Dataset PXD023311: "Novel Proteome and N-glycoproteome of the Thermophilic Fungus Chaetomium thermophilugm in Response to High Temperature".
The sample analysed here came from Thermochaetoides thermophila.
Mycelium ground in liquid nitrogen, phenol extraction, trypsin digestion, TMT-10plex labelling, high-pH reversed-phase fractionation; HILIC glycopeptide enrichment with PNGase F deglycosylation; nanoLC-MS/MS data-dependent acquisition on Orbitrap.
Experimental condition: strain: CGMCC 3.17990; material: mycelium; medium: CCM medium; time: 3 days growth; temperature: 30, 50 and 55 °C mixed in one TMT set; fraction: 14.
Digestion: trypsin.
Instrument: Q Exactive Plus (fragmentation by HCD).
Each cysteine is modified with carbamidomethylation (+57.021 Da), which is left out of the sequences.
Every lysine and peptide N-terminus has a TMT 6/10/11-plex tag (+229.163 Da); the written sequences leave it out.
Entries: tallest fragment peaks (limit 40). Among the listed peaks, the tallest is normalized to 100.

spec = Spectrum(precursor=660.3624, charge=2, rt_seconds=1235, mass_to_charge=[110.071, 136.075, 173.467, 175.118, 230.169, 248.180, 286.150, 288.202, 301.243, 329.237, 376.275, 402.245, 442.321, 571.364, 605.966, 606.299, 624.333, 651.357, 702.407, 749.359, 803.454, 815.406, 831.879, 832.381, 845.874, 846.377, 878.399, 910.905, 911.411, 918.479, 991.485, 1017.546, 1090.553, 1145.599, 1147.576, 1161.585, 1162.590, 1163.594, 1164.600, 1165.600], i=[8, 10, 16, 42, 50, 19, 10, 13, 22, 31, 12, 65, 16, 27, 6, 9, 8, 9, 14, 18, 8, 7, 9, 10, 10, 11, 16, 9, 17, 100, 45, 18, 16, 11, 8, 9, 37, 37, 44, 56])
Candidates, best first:
#1 VLEMTDVQR 99%
PTMs: only the fixed ones | Intensity explained: 57% | Bond coverage: 8 of 8 | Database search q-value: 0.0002 | Protein's organism: Chaetomium thermophilum | Neutral mass: 1318.710 Da
What each peak is:
m/z 175.118: y1
m/z 402.245: y3
m/z 749.359: y6
m/z 878.399: y7
m/z 991.485: y8
m/z 329.237: b1
m/z 442.321: b2
m/z 571.364: b3
m/z 702.407: b4
m/z 803.454: b5
m/z 918.479: b6
m/z 1017.546: b7
m/z 1145.599: b8
m/z 286.150: y2-NH3
m/z 301.243: a1
m/z 651.357: p-H2O 2+
m/z 230.169: cleaved tag